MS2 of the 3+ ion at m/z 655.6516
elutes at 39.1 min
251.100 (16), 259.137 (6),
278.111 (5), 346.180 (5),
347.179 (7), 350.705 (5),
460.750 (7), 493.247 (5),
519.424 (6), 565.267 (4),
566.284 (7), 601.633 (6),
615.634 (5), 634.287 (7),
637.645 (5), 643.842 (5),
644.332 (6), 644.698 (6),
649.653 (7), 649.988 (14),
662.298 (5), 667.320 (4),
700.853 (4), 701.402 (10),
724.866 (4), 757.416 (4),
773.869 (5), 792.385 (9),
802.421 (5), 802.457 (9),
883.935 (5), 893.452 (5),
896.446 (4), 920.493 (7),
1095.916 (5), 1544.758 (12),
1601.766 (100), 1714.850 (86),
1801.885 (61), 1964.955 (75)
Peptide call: YSIGGSNYGQHTPEVVTR [probable]
PTMs: none; Chemical formula: C85H129N25O29; Error: -3.0 ppm; Organism: Flavobacterium johnsoniae; Order taken from the database: G5-S6, N7-T12, P13-R18
Explained peaks: 251.100 b2, 259.137 y2-NH3, 346.180 b3-H2O, 350.705 y6++, 460.750 y8-H2O++, 565.267 b6, 649.653 precursor-H2O+++, 649.988 precursor-NH3+++, 700.853 y12++, 792.385 y15-H2O++, 920.493 y8-H2O, 1544.758 y14, 1601.766 y15, 1714.850 y16, 1801.885 y17, 1964.955 precursor

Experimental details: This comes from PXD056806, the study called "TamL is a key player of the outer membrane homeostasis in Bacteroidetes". Material from Flavobacterium johnsoniae was analysed. Sample conditions: medium: CYE medium. Peptides were generated by digestion with trypsin. The peptides were measured on timsTOF Pro.